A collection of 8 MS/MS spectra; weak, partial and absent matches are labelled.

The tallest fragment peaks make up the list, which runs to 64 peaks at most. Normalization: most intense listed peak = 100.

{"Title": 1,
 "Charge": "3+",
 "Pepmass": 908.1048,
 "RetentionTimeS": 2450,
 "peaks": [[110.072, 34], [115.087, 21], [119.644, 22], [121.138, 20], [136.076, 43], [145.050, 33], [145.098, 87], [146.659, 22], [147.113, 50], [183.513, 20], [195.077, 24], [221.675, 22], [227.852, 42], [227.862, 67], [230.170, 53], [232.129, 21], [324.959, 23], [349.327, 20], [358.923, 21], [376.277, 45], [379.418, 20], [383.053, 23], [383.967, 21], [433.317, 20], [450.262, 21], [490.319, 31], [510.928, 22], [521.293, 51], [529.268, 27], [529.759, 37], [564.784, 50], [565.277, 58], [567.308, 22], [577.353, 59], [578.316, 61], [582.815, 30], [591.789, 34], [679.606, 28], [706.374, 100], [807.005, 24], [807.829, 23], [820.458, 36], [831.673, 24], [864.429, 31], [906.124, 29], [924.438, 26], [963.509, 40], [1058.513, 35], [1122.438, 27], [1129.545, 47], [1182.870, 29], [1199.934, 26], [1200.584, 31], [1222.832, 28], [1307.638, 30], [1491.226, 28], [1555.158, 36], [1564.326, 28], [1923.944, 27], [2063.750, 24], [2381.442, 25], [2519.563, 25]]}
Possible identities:
1. [TMT6plex]-Q[Deamidated]QQGSAGGNAAGSAAEGSGSGNASNK[TMT6plex], probability 0.45
2. [TMT6plex]-QQQGSAGGN[Deamidated]AAGSAAEGSGSGNASNK[TMT6plex], probability 0.20
3. [TMT6plex]-QQQ[Deamidated]GSAGGNAAGSAAEGSGSGNASNK[TMT6plex], probability 0.10
4. [TMT6plex]-QQ[Deamidated]QGSAGGNAAGSAAEGSGSGNASNK[TMT6plex], probability 0.10
These differ only in where the modification sits.
Peaks accounted for (top candidate): {"y1": 376.277, "y2": 490.319, "y3": 577.353, "y8": 963.509, "y12": 1307.638, "b9": 1058.513, "b10": 1129.545, "b11": 1200.584, "intact tag": 230.170}

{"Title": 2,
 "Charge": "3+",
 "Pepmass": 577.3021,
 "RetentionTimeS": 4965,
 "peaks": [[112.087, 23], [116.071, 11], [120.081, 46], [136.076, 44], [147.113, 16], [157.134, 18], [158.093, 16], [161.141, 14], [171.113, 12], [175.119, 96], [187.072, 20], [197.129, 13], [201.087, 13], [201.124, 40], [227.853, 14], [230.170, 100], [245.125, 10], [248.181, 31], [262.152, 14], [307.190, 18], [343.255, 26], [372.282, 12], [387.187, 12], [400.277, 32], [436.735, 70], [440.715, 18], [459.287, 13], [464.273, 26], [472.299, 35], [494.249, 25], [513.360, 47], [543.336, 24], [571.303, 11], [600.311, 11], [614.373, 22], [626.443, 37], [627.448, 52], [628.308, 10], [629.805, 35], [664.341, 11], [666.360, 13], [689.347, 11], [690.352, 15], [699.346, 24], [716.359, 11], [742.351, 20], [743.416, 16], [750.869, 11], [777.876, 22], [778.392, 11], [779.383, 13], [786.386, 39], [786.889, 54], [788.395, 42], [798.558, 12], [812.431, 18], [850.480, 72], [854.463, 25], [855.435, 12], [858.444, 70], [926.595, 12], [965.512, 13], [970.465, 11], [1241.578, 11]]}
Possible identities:
1. [TMT6plex]-IEAAEDIAYQLSR plus a sodium ion in place of a proton (+21.982 Da), site not determined, probability 0.90
Peaks accounted for: {"y1": 175.119, "y2": 262.152, "y5": 666.360, "y7": 850.480, "y8(2+)": 494.249, "y11(2+)": 629.805, "b1": 343.255, "b2": 472.299, "b3": 543.336, "b4": 614.373, "b5": 743.416, "y1-NH3": 158.093, "y2-NH3": 245.125, "y8-NH3": 970.465, "y11-NH3": 1241.578, "precursor-H2O(3+)": 571.303, "immonium R-NH3": 112.087, "immonium Y": 136.076, "intact tag": 230.170}

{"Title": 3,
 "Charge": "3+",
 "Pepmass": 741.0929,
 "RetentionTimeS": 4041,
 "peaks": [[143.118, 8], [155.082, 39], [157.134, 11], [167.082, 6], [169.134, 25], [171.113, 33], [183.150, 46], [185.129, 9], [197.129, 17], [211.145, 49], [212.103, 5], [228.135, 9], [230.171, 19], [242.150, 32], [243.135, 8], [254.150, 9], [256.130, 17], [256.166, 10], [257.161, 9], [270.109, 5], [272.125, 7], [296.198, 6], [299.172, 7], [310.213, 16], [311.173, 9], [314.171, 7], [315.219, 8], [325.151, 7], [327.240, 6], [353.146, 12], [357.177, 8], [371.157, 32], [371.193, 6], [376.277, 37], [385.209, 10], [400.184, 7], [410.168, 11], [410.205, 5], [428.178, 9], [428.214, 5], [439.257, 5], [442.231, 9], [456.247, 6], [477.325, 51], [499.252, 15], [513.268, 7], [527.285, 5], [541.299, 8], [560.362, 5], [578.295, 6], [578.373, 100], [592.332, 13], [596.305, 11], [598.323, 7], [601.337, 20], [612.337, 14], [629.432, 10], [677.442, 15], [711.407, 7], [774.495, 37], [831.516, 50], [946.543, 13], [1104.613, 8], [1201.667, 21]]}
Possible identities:
1. VAAIEAGVPIVPGTDGPVTTK[TMT6plex], probability 0.99
Mods: a TMT 6/10/11-plex tag on K21
Formula: C97[13C]4H170N23[15N]O31
Bond coverage: 13 of 20
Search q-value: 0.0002
Peaks accounted for: {"y1": 376.277, "y2": 477.325, "y3": 578.373, "y4": 677.442, "y5": 774.495, "y6": 831.516, "y7": 946.543, "y9": 1104.613, "y10": 1201.667, "y10(2+)": 601.337, "b2": 171.113, "b3": 242.150, "b7": 612.337, "b8": 711.407, "y3-H2O": 560.362, "y10-H2O(2+)": 592.332, "a2": 143.118, "PG internal": 155.082, "AI-CO internal": 157.134, "VP-CO internal": 169.134, "PI-CO internal": 183.150, "AI internal": 185.129, "VP internal": 197.129, "PI internal": 211.145, "AGV internal": 228.135, "IE internal": 243.135, "GVP internal": 254.150, "PGT internal": 256.130, "AAI internal": 256.166, "DGP internal": 270.109, "VPI internal": 310.213, "AIE internal": 314.171, "EAGV internal": 357.177, "PGTD internal": 371.157, "IEAG internal": 371.193, "AAIE internal": 385.209, "PGTDG internal": 428.178, "intact tag": 230.171}

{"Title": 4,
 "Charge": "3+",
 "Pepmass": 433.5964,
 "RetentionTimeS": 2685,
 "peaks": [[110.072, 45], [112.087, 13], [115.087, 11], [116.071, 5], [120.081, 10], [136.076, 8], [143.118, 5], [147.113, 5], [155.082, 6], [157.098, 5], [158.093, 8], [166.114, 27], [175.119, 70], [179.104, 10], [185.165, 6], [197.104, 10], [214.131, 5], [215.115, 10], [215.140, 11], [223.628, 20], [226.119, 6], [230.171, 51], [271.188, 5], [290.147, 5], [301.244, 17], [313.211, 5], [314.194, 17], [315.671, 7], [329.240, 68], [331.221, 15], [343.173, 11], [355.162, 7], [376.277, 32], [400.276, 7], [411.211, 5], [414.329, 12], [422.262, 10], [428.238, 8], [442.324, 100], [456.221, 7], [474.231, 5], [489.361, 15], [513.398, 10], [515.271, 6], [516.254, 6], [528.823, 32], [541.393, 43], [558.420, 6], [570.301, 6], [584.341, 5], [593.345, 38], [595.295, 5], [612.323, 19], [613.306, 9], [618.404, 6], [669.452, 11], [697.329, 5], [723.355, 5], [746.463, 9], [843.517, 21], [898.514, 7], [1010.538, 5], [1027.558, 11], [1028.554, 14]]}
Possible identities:
1. [TMT6plex]-VIVQPSN[Deamidated]RR, probability 0.99
Mods: a TMT 6/10/11-plex tag on the N-terminus and deamidation on N7
Formula: C53[13C]4H100N17[15N]O16
Bond coverage: 7 of 8
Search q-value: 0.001
Peaks accounted for: {"y1": 175.119, "y2": 331.221, "y2(2+)": 166.114, "y3(2+)": 223.628, "y5(2+)": 315.671, "b1": 329.240, "b2": 442.324, "b3": 541.393, "b4": 669.452, "y1-NH3": 158.093, "y2-H2O": 313.211, "y2-NH3": 314.194, "y3-H2O": 428.238, "y3-NH3(2+)": 215.115, "y4-H2O": 515.271, "y4-NH3": 516.254, "y5-H2O": 612.323, "y5-NH3": 613.306, "a1": 301.244, "a2": 414.329, "a3": 513.398, "QP internal": 226.119, "PSN[Deamidated]R internal": 456.221, "immonium R-NH3": 112.087, "intact tag": 230.171}

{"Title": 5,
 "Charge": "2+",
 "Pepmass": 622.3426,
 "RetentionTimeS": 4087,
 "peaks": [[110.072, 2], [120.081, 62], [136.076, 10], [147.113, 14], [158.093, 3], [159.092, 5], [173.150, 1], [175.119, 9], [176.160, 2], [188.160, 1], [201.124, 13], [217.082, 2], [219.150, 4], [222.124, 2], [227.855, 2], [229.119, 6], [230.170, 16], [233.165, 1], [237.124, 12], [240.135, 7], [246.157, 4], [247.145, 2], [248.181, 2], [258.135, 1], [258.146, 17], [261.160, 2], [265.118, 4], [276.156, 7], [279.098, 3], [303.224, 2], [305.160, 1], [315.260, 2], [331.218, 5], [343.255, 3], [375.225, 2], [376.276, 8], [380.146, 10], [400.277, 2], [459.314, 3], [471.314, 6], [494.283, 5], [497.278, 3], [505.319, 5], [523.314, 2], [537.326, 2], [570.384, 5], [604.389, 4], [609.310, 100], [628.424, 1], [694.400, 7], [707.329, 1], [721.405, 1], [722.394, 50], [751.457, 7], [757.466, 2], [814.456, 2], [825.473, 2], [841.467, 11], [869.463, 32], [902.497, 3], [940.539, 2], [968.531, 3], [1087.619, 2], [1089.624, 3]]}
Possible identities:
1. TYDIFVEK[TMT6plex], probability 0.80
Peaks accounted for: {"y1": 376.276, "y2": 505.319, "y3": 604.389, "y4": 751.457, "b2": 265.118, "b3": 380.146, "a2": 237.124, "immonium F": 120.081, "immonium Y": 136.076, "intact tag": 230.170}

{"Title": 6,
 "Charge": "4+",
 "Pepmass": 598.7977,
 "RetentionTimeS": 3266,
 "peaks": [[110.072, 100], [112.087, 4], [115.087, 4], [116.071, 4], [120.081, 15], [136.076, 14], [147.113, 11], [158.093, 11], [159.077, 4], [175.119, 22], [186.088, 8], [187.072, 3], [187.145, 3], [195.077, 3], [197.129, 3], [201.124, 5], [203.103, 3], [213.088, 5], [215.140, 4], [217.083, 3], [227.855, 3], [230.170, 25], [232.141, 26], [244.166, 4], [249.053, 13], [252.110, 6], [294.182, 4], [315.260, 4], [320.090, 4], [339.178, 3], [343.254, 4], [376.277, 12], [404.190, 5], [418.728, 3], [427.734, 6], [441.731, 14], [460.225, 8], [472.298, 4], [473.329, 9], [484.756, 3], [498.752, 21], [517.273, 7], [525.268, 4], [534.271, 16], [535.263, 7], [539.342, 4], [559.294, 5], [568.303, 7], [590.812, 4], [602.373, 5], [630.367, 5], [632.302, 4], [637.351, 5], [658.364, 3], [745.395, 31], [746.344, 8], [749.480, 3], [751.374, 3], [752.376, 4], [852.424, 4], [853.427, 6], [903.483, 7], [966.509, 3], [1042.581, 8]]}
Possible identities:
1. [TMT6plex]-IEGTDHNAIISEHNDLGN[Deamidated]GR, probability 0.98
Mods: a TMT 6/10/11-plex tag on the N-terminus and deamidation on N18
Formula: C96[13C]4H159N30[15N]O37
Bond coverage: 14 of 19
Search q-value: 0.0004
Peaks accounted for: {"y1": 175.119, "y2": 232.141, "y4": 404.190, "y5": 517.273, "y6": 632.302, "y7": 746.344, "b1": 343.254, "b2": 472.298, "b4": 630.367, "b5": 745.395, "b6(2+)": 441.731, "b7(2+)": 498.752, "b8(2+)": 534.271, "b9(2+)": 590.812, "y1-NH3": 158.093, "b8-H2O(2+)": 525.268, "a1": 315.260, "a4": 602.373, "GT internal": 159.077, "NA internal": 186.088, "EG internal": 187.072, "IS internal": 201.124, "TD internal": 217.083, "HN internal": 252.110, "immonium H": 110.072, "immonium R-NH3": 112.087, "intact tag": 230.170}

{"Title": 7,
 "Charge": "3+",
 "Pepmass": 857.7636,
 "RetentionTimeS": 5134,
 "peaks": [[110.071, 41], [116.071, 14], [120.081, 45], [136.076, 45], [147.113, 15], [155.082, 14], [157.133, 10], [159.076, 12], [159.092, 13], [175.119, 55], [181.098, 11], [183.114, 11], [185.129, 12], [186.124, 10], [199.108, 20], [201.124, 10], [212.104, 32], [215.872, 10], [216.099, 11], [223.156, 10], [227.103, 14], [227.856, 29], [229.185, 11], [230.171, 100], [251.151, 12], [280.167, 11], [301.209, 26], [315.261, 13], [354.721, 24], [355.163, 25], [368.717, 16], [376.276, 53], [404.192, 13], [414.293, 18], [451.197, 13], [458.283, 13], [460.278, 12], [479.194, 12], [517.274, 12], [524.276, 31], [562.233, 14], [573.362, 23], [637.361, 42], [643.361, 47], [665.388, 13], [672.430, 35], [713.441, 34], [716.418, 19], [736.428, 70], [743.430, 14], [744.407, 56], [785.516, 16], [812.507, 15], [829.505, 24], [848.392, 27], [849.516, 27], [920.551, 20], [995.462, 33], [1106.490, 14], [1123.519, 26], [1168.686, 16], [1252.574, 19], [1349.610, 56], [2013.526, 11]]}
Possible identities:
1. [TMT6plex]-FM[Oxidation]LVLASNTPEQFD[Dehydrated]YAINDR, probability 0.85
Mods: a TMT 6/10/11-plex tag on the N-terminus, oxidation on M2 and dehydration on D14
Formula: C113[13C]4H176N27[15N]O35S
Bond coverage: 13 of 19
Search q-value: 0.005
Peaks accounted for: {"y1": 175.119, "y3": 404.192, "y4": 517.274, "y7": 848.392, "y8": 995.462, "y9": 1123.519, "y10": 1252.574, "y11": 1349.610, "b2": 524.276, "b3": 637.361, "b4": 736.428, "b5": 849.516, "b6": 920.551, "y9-NH3": 1106.490, "b2-CH4SO": 460.278, "b3-CH4SO": 573.362, "b4-CH4SO": 672.430, "b5-CH4SO": 785.516, "PEQ internal": 355.163, "FD[Dehydrated]YA internal": 479.194, "immonium F": 120.081, "immonium Y": 136.076, "intact tag": 230.171}

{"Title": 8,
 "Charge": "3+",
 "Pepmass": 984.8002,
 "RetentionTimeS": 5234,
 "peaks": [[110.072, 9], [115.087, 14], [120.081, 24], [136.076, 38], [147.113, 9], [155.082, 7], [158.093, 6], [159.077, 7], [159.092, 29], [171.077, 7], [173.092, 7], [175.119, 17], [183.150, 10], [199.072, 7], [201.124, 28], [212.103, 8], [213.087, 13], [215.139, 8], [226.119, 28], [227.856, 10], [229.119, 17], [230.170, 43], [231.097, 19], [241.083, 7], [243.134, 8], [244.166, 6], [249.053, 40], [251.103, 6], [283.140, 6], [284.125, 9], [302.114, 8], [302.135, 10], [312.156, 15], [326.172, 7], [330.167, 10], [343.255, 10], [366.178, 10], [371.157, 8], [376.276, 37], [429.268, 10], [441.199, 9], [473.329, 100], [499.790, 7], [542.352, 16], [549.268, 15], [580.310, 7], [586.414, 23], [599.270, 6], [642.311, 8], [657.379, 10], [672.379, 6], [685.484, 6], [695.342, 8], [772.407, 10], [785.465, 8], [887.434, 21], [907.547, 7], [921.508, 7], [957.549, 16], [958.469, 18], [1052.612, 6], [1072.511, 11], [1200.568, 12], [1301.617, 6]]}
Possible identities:
1. [TMT6plex]-QAIDDDANQTAQM[Oxidation]TAAVLDWPQGTF, probability 0.70
2. [TMT6plex]-QAIDDDANQTAQMTAAVLDW[Oxidation]PQGTF, probability 0.15
These differ only in where the modification sits.
Peaks accounted for (top candidate): {"y5": 549.268, "b2": 429.268, "b3": 542.352, "b4": 657.379, "b5": 772.407, "b6": 887.434, "b7": 958.469, "b8": 1072.511, "b9": 1200.568, "b10": 1301.617, "immonium F": 120.081, "immonium W": 159.092, "intact tag": 230.170}

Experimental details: Derived from Drosophila melanogaster. Recorded for this sample: extract: iPOND streptavidin pull-down of EdU-labelled nascent chromatin; multiplexed conditions: EdU pulse and thymidine chase replicates. The proteins were cleaved with trypsin. Peptide fragmentation: HCD.